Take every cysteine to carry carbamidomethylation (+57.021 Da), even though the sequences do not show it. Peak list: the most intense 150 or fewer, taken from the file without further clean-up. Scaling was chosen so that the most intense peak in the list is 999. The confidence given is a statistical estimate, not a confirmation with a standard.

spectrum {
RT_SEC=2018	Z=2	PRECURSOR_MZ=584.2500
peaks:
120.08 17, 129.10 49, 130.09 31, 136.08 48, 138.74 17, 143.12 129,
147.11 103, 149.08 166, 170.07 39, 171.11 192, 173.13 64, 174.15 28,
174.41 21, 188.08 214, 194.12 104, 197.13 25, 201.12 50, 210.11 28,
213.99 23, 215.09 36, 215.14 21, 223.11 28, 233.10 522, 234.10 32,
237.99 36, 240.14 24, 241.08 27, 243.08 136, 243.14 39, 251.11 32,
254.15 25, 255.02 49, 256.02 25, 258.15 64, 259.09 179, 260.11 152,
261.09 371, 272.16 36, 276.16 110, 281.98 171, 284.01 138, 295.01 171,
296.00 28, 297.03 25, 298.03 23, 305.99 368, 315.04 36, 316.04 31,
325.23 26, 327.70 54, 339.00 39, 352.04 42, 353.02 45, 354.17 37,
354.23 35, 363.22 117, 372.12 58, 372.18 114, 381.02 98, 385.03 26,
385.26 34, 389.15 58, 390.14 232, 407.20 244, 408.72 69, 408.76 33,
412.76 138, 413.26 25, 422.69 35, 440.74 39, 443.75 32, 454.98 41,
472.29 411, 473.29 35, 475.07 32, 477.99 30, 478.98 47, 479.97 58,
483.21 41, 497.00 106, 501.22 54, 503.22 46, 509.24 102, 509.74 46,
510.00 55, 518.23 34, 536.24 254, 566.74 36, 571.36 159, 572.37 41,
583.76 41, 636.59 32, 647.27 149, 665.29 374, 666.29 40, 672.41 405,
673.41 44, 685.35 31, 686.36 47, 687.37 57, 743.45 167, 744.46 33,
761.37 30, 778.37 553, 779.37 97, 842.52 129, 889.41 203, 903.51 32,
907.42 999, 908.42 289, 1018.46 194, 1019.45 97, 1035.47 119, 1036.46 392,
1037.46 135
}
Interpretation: MQ(deam)EIEEMEK (high, 90%)
Molecular formula: C47H78N10O20S2; Monoisotopic mass: 1166.4835 Da; Bonds covered: 8 of 8; From protein: SRSF protein kinase 1 (SRPK1, Q96SB4)
Annotation:
m/z 129.10: y1-H2O
m/z 130.09: y1-NH3
m/z 147.11: y1
m/z 215.14: int. EI-CO
m/z 233.10: a2
m/z 234.10: a2 iso1
m/z 241.08: int. Q(deam)E-H2O
m/z 243.08: b2-H2O
m/z 243.14: int. EI
m/z 258.15: y2-H2O
m/z 259.09: int. Q(deam)E
m/z 261.09: b2
m/z 276.16: y2
m/z 354.17: int. Q(deam)EI-H2O
m/z 372.12: b3-H2O
m/z 372.18: int. Q(deam)EI
m/z 390.14: b3
m/z 407.20: y3
m/z 501.22: int. Q(deam)EIE
m/z 503.22: b4
m/z 518.23: y4-H2O
m/z 536.24: y4
m/z 647.27: y5-H2O
m/z 665.29: y5
m/z 666.29: y5 iso1
m/z 778.37: y6
m/z 779.37: y6 iso1
m/z 889.41: y7-H2O
m/z 907.42: y7
m/z 908.42: y7 iso1
m/z 1018.46: y8-H2O
m/z 1019.45: y8-H2O iso1
m/z 1036.46: y8
m/z 1037.46: y8 iso1

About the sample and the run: Taxonomy: Homo sapiens. Protease for the digest: trypsin. Fragmentation was carried out by HCD.